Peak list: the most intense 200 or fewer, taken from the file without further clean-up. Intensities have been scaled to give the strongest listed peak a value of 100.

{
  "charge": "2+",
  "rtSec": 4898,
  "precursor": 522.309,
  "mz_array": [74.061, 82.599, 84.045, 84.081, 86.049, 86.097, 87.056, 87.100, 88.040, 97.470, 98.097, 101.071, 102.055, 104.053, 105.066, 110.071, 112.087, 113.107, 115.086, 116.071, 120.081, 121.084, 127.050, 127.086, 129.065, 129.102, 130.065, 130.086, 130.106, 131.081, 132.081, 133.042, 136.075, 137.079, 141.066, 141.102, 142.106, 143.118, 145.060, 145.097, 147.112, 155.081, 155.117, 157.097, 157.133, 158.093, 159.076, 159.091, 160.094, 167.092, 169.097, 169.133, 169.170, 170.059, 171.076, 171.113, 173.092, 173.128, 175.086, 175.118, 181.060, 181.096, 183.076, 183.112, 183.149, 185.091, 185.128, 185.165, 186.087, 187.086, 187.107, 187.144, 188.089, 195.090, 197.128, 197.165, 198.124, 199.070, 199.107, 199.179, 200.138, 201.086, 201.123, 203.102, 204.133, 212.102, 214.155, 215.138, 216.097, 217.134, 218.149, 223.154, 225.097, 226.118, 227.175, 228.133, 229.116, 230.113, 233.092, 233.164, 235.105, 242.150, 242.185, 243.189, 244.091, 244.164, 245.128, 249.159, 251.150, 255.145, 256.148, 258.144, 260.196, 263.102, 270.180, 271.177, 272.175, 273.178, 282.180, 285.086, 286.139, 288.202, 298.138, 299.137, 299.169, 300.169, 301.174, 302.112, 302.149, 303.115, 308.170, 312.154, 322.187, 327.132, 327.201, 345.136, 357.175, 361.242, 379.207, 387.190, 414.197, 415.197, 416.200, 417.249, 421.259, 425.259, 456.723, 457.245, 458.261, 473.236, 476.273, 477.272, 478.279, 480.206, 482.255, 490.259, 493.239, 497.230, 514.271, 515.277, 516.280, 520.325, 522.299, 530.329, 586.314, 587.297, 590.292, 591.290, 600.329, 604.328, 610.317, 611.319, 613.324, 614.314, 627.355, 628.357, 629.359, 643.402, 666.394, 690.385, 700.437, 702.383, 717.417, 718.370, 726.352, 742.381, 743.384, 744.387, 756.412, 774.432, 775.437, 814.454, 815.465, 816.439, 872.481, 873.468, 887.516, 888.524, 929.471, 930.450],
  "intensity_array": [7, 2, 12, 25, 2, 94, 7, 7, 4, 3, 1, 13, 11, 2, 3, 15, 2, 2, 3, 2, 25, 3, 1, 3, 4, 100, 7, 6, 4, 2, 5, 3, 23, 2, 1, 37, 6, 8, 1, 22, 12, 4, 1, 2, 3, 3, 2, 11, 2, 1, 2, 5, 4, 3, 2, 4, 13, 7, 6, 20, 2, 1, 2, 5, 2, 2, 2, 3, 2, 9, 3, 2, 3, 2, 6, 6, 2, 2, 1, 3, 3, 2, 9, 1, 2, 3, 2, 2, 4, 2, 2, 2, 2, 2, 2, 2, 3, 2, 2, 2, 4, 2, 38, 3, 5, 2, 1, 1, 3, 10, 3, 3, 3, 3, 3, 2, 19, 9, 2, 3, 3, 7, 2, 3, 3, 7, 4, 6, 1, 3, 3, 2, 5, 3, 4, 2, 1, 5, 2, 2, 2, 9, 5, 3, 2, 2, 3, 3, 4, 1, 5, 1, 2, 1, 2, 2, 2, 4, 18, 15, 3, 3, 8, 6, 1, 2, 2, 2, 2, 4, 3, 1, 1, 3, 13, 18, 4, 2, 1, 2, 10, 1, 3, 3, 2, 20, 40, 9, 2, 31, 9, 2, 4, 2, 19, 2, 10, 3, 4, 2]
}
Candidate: [Carbamidomethyl]-VLGLQDTIK
ID confidence: fair
Runners-up: none
Ion assignments: 147.11 is y(1); 260.20 is y(2); 361.24 is y(3); 476.27 is y(4); 604.33 is y(5); 717.42 is y(6); 774.43 is y(7); 887.52 is y(8); 157.10 is b(1); 270.18 is b(2); 327.20 is b(3); 130.09 is y(1)-17; 458.26 is y(4)-18; 586.31 is y(5)-18; 587.30 is y(5)-17; 379.21 is y(7)-17^2; 129.10 is a(1); 242.19 is a(2); 299.17 is GLQ internal; 357.18 is LQD internal; 414.20 is GLQD internal; 74.06 is imm T; 84.05 is imm Q-17; 84.08 is imm K-17; 86.10 is imm L/I; 88.04 is imm D; 101.07 is imm Q; 87.10 is imm L/I iso1; 130.11 is a(1) iso1; 243.19 is a(2) iso1; 477.27 is y(4) iso1; 775.44 is y(7) iso1; 888.52 is y(8) iso1

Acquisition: Material from Mus musculus was analysed. Proteolysis was carried out with trypsin. MS instrument: Q Exactive Plus | fragmentation: HCD.